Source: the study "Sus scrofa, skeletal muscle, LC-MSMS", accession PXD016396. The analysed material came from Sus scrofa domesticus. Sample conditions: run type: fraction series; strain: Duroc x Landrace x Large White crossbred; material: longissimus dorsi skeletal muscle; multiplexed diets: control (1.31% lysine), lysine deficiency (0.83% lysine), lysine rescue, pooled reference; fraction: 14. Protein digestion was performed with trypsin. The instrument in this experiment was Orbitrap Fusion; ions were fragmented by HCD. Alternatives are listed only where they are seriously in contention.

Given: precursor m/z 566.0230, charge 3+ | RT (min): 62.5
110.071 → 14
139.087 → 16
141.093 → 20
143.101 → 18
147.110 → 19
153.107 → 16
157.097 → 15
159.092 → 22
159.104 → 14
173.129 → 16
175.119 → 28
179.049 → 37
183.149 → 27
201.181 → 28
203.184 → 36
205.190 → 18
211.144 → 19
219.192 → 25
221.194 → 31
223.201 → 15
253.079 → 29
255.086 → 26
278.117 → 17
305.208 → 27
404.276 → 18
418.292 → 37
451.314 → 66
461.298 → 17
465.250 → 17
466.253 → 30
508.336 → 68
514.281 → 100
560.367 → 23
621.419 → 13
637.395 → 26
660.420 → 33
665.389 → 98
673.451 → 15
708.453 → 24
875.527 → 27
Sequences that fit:
  [iTRAQ8plex]-FGGVPLISLGK[iTRAQ8plex] - very high
Theoretical neutral mass: 1695.0545 Da
Intensity explained: 30%
Observed mass: 1695.047 Da
Termini: one end was not made by the enzyme
Residues whose order the peaks leave open: F1-V4, P5-L6
What each peak is: 305.208 = whole tag; 451.314 = y1; 508.336 = y2; 621.419 = y3; 637.395 = a4; 665.389 = b4; 708.453 = y4; 875.527 = b6